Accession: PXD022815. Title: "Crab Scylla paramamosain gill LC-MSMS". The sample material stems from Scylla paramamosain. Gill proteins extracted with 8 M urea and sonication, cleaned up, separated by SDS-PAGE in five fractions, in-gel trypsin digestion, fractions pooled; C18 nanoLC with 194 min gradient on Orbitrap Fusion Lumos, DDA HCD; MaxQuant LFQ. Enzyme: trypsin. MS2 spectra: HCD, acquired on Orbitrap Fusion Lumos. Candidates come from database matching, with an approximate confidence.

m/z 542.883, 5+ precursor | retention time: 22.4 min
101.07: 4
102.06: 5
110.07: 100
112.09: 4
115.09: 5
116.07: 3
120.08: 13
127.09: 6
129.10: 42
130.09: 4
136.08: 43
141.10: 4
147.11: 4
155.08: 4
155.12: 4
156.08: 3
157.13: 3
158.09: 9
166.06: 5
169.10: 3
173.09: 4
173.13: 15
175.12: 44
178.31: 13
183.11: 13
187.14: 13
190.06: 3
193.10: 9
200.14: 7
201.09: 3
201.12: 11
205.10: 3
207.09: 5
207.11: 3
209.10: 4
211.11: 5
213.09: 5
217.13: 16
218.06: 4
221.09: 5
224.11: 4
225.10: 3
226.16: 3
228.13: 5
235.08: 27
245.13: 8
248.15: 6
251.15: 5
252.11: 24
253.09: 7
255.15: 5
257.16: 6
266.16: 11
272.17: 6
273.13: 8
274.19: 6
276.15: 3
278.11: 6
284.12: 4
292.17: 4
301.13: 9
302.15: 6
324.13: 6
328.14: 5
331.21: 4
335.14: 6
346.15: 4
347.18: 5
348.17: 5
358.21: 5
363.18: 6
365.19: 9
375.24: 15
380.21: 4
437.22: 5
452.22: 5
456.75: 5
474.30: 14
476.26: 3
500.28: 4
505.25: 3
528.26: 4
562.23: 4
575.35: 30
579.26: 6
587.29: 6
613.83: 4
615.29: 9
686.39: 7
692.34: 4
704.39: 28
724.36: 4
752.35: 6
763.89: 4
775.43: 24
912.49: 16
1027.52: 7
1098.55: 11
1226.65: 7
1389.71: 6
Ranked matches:
  LNHKPFGYNIHYKADHAETVTVR - 0.99
Molecular formula: C123H184N36O34 | Theoretical neutral mass: 2709.3776 Da | Matched intensity: 73% | Bond coverage: 15 of 22 | Precursor neutral mass: 2709.379 Da
Peak labels: 102.06 -> Imm-E; 110.07 -> Imm-H; 112.09 -> Imm-R-NH3; 120.08 -> Imm-F; 136.08 -> Imm-Y; 158.09 -> y(1)-NH3; 173.09 -> int(AE-CO); 173.13 -> int(TV-CO); 175.12 -> y(1); 183.11 -> int(TV-H2O); 193.10 -> int(GY-CO); 200.14 -> a(2); 201.09 -> int(AE); 201.12 -> int(TV); 205.10 -> int(FG); 209.10 -> int(HA); 211.11 -> b(2)-NH3; 217.13 -> int(PF-CO); 221.09 -> int(GY); 224.11 -> int(NH-CO); 225.10 -> int(DH-CO); 226.16 -> int(KP); 228.13 -> b(2); 245.13 -> int(PF); 251.15 -> int(IH); 252.11 -> int(NH); 253.09 -> int(DH); 257.16 -> y(2)-NH3; 266.16 -> int(HK); 273.13 -> int(HY-CO); 274.19 -> y(2); 278.11 -> int(YN); 292.17 -> int(YK); 301.13 -> int(HY); 302.15 -> int(PFG); 324.13 -> int(ADH); 335.14 -> int(GYN); 347.18 -> b(3)-H2O; 348.17 -> b(3)-NH3; 358.21 -> y(3)-NH3; 365.19 -> b(3); 375.24 -> y(3); 380.21 -> int(NHK); 452.22 -> int(KADH); 456.75 -> y(8)²⁺; 474.30 -> y(4); 476.26 -> b(4)-NH3; 505.25 -> y(9)-H2O²⁺; 528.26 -> int(YNIH); 575.35 -> y(5); 579.26 -> int(PFGYN); 613.83 -> y(11)²⁺; 686.39 -> y(6)-H2O; 692.34 -> int(PFGYNI); 704.39 -> y(6); 763.89 -> y(13)²⁺; 775.43 -> y(7); 912.49 -> y(8); 1027.52 -> y(9); 1098.55 -> y(10); 1226.65 -> y(11); 1389.71 -> y(12)